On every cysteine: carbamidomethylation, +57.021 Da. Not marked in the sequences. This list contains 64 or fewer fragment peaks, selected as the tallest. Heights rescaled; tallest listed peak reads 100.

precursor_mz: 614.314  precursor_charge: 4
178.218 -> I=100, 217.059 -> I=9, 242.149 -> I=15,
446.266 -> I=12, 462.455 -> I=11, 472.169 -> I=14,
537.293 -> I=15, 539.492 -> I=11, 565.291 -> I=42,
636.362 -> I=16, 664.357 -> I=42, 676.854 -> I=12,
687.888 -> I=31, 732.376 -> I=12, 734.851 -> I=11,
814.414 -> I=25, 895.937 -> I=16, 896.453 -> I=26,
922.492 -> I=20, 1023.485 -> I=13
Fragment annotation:
ion	m/z
AAV internal	242.149
a5	537.293
b5	565.291
a6	636.362
b6	664.357
y12++	676.854
y13-NH3++	732.376
b12++	734.851
y14++	814.414
y15++	895.937
Best candidate: RGFGFVYFQNHDAADK(+114.04)AAVVK
Estimated confidence: 0.60
Also possible: RGFGFVYFQNHDAADKAAVVK(+114.04) - 0.30
The fragments leave the site open.
Taxon: Homo sapiens | Measured neutral mass: 2453.227 Da

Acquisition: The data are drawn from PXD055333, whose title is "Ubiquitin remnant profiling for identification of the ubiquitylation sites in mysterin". Biological source: Homo sapiens. For digestion, trypsin was used. The instrument was Orbitrap Fusion Lumos, and the fragmentation method was HCD.